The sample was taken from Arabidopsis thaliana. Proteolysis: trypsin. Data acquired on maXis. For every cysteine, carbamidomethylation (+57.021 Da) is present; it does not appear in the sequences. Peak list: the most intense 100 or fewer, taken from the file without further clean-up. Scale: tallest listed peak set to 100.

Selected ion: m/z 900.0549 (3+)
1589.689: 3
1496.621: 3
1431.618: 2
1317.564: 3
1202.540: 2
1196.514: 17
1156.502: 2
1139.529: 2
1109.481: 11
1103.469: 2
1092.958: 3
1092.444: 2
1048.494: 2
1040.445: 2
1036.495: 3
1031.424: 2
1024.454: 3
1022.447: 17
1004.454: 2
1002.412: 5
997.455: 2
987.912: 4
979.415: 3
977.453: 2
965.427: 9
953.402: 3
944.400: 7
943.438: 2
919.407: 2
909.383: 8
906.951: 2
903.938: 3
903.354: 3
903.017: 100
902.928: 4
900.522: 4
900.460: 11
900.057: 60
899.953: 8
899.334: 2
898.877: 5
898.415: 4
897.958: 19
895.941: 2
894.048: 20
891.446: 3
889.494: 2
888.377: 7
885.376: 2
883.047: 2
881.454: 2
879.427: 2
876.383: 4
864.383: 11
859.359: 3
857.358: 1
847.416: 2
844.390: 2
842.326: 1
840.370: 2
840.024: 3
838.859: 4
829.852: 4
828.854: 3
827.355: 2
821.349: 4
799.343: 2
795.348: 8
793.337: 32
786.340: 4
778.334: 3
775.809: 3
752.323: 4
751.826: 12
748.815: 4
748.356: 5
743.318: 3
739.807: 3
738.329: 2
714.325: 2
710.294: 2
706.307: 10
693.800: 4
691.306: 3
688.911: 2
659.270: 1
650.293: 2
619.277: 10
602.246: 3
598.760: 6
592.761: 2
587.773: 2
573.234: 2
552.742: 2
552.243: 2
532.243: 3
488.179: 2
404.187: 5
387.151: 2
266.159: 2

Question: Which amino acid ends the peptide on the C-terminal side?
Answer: R, arginine.

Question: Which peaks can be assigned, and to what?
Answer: 387.151 (b(4)), 404.187 (y(3)), 488.179 (internal PM[Oxidation]EN), 532.243 (y(4)), 552.243 (b(10)²⁺), 552.742 (b(10)²⁺ iso1), 592.761 (b(11)-H2O²⁺), 598.760 (y(12)²⁺), 602.246 (y(5)-NH3), 619.277 (y(5)), 650.293 (b(12)-H2O²⁺), 691.306 (y(14)²⁺), 706.307 (y(6)), 739.807 (y(15)-H2O²⁺), 743.318 (b(14)-NH3²⁺), 748.815 (y(15)²⁺), 751.826 (b(14)²⁺), 752.323 (b(14)²⁺ iso1), 786.340 (b(15)-H2O²⁺), 793.337 (y(7)), 795.348 (b(15)²⁺), 829.852 (b(16)-H2O²⁺), 838.859 (b(16)²⁺), 840.370 (y(17)-NH3²⁺), 864.383 (y(8)), 888.377 (b(8)), 894.048 (prec-H2O³⁺), 900.057 (prec³⁺), 909.383 (b(18)-NH3²⁺), 944.400 (b(19)-H2O²⁺), 953.402 (b(19)²⁺), 965.427 (y(9)), 987.912 (b(20)-H2O²⁺), 1002.412 (b(9)), 1004.454 (y(10)-H2O), 1022.447 (y(10)), 1031.424 (b(21)-H2O²⁺), 1040.445 (b(21)²⁺), 1092.444 (y(21)²⁺), 1103.469 (b(10)), 1109.481 (y(11)), 1156.502 (y(22)²⁺), 1196.514 (y(12)), 1202.540 (b(11)), 1317.564 (b(12)), 1431.618 (b(13)), 1496.621 (y(15)), 1589.689 (b(15))

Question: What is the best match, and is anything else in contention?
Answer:
- VGDDKPM[Oxidation]ENTVDNASSGTASSSQNDR 0.99

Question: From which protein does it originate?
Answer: Protein ALTERED SEED GERMINATION 2 (ASG2, Q94BQ3), residues 573 to 598; it is shared, with other genes numbering 2.